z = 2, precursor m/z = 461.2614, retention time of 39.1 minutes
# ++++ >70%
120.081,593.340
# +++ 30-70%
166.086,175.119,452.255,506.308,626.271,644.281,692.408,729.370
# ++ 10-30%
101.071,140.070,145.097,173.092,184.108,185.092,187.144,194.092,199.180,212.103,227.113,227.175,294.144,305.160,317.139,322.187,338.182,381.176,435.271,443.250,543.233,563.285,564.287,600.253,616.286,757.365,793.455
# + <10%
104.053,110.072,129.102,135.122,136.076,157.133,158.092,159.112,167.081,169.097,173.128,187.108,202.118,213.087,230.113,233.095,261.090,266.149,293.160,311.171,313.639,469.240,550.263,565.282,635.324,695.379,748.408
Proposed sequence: QTVSALFR
Est. probability: 0.99
Error: +0.3 ppm; Explained intensity: 45%; Backbone bonds with an ion: 7 of 7; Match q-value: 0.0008; Neutral mass: 920.508 Da; Specificity: one end was not made by the enzyme; Order not shown by the fragments: none
Ion assignments: y5 593.340, imm(F) 120.081, y6 692.408, prec-H2O++ 452.255, y1 175.119, y4 506.308, b2-H2O 212.103, y3 435.271, y2 322.187, a1 101.071, y2-NH3 305.160, y7 793.455, int VS 187.108, b2-NH3 213.087, int VS-CO 159.112, b2 230.113, b3-H2O 311.171, y1-NH3 158.092, b5-H2O 469.240, int VS-H2O 169.097, a2 202.118

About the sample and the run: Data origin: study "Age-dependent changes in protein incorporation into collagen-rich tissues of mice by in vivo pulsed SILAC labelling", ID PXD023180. Taxonomy: Mus musculus. Male mice were fed a heavy-lysine SILAC diet for 3-week pulses at different ages (weaning to 7 weeks, with or without a 3-week light chase; 12–15 weeks; 42–45 weeks). The study measured new protein incorporation into cartilage, bone, skin and plasma to follow proteome turnover during skeletal growth and ageing. Sample conditions: treatment: pulsed SILAC heavy lysine diet. The proteins were cleaved with trypsin. Precursors were fragmented using HCD.